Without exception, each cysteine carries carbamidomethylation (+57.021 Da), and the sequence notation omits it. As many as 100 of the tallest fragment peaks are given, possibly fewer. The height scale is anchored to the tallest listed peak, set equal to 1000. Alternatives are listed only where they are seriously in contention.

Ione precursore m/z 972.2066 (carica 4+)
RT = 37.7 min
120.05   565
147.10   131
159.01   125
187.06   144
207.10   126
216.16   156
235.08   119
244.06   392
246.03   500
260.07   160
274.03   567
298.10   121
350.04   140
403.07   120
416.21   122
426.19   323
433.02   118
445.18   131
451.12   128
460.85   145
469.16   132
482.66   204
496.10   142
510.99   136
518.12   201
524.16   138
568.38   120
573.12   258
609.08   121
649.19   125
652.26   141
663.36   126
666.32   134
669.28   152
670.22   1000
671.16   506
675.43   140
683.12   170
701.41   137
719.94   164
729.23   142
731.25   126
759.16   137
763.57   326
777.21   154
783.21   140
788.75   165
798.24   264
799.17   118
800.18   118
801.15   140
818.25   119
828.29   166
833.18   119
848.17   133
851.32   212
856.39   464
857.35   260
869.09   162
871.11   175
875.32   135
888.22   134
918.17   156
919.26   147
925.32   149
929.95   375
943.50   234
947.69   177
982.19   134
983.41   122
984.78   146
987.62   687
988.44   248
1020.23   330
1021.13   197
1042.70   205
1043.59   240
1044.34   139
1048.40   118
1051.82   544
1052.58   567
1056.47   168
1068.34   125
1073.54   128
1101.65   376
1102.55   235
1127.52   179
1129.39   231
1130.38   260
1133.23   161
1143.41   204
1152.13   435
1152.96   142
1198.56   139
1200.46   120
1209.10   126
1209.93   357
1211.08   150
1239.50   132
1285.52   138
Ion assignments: 670.22 = y6, 987.62 = y16(2+), 274.03 = b2, 120.05 = imm. F, 1051.82 = y17(2+), 671.16 = y6 M+1, 246.03 = a2, 856.39 = y14(2+), 1152.13 = y19(2+), 1101.65 = y18(2+), 929.95 = y15(2+), 1209.93 = y20(2+), 1020.23 = b8, 763.57 = y13(2+), 798.24 = y7, 573.12 = y5, 518.12 = b4, 1021.13 = b8 M+1, 719.94 = y12(2+), 1133.23 = b9, 260.07 = y2, 777.21 = b6, 652.26 = y6-H2O, 759.16 = b6-H2O, 147.10 = y1, 663.36 = y11(2+), 159.01 = imm. W, 649.19 = b5, 403.07 = b3, 799.17 = y7 M+1, 1048.40 = y9
Likeliest peptide: SWEDMQNEITSFDTVEDFWSLYNHIKPPSEIK
Confidence: secure
Mods: none; Formula: C176H253N41O57S; Calculated mass: 3884.7880 Da; Error: +2.4 ppm; Matched intensity: 46%; Bond coverage: 23 of 31; Order not shown by the fragments: S1-W2, N7-E8, T10-F12, Y22-N23, H24-I25, P28-E30

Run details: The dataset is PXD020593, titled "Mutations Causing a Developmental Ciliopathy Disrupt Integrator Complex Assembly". The study covers Drosophila melanogaster and Homo sapiens. The sample: strain: S2. Cleaved with trypsin. Data acquired on Orbitrap Fusion. Low-resolution MS/MS; allow 0.5 m/z on fragment masses.